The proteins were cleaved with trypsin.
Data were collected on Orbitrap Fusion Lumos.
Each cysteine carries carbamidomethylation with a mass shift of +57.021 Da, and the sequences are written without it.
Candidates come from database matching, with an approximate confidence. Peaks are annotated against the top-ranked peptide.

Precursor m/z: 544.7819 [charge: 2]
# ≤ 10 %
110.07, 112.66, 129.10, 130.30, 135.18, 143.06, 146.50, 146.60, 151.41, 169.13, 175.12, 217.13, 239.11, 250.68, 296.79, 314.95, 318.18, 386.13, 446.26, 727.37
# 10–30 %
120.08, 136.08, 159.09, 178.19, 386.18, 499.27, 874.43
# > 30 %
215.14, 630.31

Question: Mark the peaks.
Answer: 215.14 y2 +PV; 239.11 b2 +TH; 386.18 b3 +F; 499.27 b4 +L; 630.31 b5 +M; 727.37 b6 +P; 874.43 b7 +F; 110.07 immonium H; 120.08 immonium F

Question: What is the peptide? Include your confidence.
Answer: THFLMPFPV
Confidence: very high
Runners-up: none

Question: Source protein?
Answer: Presequence protease, mitochondrial (PITRM1, Q5JRX3), residues 855 to 863.

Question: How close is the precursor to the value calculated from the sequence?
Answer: m/z (calc) = 544.7835; error = -3.0 ppm.